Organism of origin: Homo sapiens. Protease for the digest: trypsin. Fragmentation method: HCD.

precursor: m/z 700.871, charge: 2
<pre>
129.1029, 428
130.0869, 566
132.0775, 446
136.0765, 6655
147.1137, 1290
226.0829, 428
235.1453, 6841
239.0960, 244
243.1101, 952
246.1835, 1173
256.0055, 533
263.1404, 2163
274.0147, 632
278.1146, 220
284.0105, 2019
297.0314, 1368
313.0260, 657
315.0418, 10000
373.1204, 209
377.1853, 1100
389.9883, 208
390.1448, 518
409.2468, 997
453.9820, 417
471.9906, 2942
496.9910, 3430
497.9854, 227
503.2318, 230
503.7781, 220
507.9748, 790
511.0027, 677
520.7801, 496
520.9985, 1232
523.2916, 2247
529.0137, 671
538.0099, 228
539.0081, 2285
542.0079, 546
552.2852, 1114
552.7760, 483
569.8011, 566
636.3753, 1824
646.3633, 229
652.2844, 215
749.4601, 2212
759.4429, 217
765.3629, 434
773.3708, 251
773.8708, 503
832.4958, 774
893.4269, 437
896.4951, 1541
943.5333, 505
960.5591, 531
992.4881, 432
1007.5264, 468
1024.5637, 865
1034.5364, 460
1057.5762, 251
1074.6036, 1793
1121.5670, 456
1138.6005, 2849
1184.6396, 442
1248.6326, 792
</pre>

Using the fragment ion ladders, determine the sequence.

Precursor m/z 700.871 at 2+ works out to 1399.727 Da neutral mass.

Here is the y series, read from the C-terminus and starting from water plus a proton (19.018):
y1 147.1137: +128.0959 = K
y2 246.1835: +99.0698 = V
y3 409.2468: +163.0633 = Y
y4 523.2916: +114.0448 = N
y5 636.3753: +113.0837 = L/I
y6 749.4601: +113.0848 = L/I
y7 896.4951: +147.0350 = M(+15.99)
y8 1024.5637: +128.0686 = Q
y9 1138.6005: +114.0368 = N
Interval from the last y ion to the full peptide (MH+): 262.13 = a gap (could be V + Y, in either order)

b series, read from the N-terminus, starting from a proton (1.007):
b2 263.1404: +262.1331 = a gap (could be V + Y, in either order)
b3 377.1853: +114.0449 = N
b5 652.2844: +275.0991 = a gap (could be M(+15.99) + Q, in either order)
b6 765.3629: +113.0785 = L/I
b8 992.4881: +227.1252 = a gap (could be A + R, or L/I + N, or Q + V, in either order)
Last b -> MH+ - H2O (whole peptide): 390.24 = a gap of unknown composition

Sequence with mass gaps: (262.1331 Da)NQM(ox)LLNYVK. I and L are not distinguished.

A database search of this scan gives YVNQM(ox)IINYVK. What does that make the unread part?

YV accounts for the 262.1331 gap (calc. 262.132).
The whole peptide comes to 1399.717 Da, against 1399.727 measured.

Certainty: very strong, 99%
Labelled peaks: a2 (235.1453); immonium Y (136.0765); y9 (1138.6005); y4 (523.2916); y6 (749.4601); b2 (263.1404); y5 (636.3753); y9-CH4SO (1074.6036); y7 (896.4951); y1 (147.1137); y2 (246.1835); b3 (377.1853); y3 (409.2468); int. NQ (243.1101); y8 (1024.5637); y7-CH4SO (832.4958); y1-NH3 (130.0869); y9^2 (569.8011); y8-CH4SO (960.5591); int. NQM(ox) (390.1448); y8-NH3 (1007.5264); y9-NH3 (1121.5670); b6 (765.3629); b8 (992.4881); y1-H2O (129.1029); int. NQM(ox)I (503.2318); int. NY (278.1146); b5 (652.2844)